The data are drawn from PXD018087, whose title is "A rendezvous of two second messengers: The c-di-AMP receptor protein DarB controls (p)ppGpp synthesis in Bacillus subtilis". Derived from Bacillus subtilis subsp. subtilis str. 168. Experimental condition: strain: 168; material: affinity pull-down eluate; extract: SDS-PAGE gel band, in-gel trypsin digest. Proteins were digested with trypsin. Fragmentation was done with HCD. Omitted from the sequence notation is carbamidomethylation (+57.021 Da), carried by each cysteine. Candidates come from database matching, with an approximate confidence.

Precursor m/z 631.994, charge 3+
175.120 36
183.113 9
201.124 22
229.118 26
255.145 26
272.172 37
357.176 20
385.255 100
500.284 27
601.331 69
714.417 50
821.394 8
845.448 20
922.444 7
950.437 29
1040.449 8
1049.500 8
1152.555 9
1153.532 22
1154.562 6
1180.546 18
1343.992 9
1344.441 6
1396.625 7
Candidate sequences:
1. LDQITVEEVMLTDIPR with a sodium ion in place of a proton (+21.982 Da); the site is not settled [0.90]
Measured neutral mass: 1892.960 Da
Peak annotations: 175.12: y(1); 201.12: a(2); 229.12: b(2); 255.15: y(2)-NH3; 272.17: y(2); 357.18: b(3); 385.26: y(3); 500.28: y(4); 601.33: y(5); 714.42: y(6); 821.39: b(7); 845.45: y(7); 922.44: a(8); 950.44: b(8); 1049.50: b(9); 1152.56: a(10); 1180.55: b(10)